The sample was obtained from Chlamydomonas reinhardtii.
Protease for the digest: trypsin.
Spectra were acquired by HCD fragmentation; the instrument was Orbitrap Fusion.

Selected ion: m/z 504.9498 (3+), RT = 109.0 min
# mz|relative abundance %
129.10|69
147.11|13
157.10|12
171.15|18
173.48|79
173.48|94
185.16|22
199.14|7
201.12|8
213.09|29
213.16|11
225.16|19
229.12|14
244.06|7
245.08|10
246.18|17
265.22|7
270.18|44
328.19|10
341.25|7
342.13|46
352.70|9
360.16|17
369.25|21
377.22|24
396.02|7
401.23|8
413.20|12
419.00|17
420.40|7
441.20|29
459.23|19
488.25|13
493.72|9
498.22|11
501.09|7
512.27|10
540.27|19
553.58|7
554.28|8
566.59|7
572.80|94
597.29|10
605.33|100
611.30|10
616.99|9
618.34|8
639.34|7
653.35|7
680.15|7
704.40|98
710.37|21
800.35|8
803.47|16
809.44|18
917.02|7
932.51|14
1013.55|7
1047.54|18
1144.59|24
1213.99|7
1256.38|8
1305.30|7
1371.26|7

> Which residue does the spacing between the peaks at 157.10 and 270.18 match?
The gap comes to 113.08. The residue that fits is leucine or isoleucine (L/I), residue mass 113.08.

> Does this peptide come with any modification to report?
Negative.

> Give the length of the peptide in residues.
The peptide has 14 residues.

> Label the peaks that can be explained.
147.11 y1 +K, 246.18 y2 +V, 377.22 y3 +M, 605.33 y5 +VE, 704.40 y6 +V, 352.70 y6^2, 803.47 y7 +V, 932.51 y8 +E, 1047.54 y9 +D, 1144.59 y10 +P, 572.80 y10^2, 157.10 b2 +GV, 270.18 b3 +L, 369.25 b4 +V, 710.37 b7 +PDE, 809.44 b8 +V, 488.25 y4-H2O, 129.10 a2, 341.25 a4, 171.15 internal VV-CO, 185.16 internal VL-CO, 199.14 internal VV, 201.12 internal EV-CO, 213.09 internal PD, 213.16 internal VL, 229.12 internal EV, 245.08 internal DE, 328.19 internal EVV, 342.13 internal PDE, 360.16 internal VEM, 441.20 internal VPDE, 459.23 internal VVEM, 540.27 internal PDEVV, 639.34 internal PDEVVV

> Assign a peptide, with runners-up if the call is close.
GVLVPDEVVVEMVK (0.99)

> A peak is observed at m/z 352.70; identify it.
The annotation at m/z 352.70 is y6^2, which stands for the last 6 residues (VVEMVK), charge 2+.

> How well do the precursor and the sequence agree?
m/z (calc) = 504.9496; error = +0.4 ppm.

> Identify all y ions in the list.
y1, y2, y3, y5, y6, y7, y8, y9 and y10.